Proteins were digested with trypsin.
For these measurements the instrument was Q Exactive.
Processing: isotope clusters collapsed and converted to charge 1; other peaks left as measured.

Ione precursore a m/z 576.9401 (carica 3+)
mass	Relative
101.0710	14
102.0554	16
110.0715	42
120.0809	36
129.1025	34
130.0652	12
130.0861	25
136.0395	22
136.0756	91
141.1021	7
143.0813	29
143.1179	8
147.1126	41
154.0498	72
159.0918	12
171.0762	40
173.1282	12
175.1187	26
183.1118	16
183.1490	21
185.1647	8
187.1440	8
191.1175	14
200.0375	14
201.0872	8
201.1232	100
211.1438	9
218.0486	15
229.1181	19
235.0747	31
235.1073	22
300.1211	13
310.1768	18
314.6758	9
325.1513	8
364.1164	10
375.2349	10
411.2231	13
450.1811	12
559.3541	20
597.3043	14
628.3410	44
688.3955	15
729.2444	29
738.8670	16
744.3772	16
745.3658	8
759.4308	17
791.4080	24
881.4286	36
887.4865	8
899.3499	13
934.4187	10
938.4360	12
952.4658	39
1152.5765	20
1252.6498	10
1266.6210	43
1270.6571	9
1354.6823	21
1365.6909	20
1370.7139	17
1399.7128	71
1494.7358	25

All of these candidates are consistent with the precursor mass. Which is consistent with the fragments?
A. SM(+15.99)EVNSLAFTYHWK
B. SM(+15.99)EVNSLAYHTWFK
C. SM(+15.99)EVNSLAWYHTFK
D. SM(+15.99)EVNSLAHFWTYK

D

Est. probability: 0.99
Peaks accounted for: 102.06 is imm(E), 110.07 is imm(H), 120.08 is imm(F), 129.10 is y1-H2O, 130.09 is y1-NH3, 136.08 is imm(Y), 147.11 is y1, 159.09 is imm(W), 171.08 is b2-CH4SO, 235.07 is b2, 300.12 is b3-CH4SO, 310.18 is y2, 364.12 is b3, 411.22 is y3, 597.30 is y4, 738.87 is y12-H2O^2, 744.38 is y5, 881.43 is y6, 952.47 is y7, 1152.58 is y9, 1266.62 is y10, 1365.69 is y11, 1494.74 is y12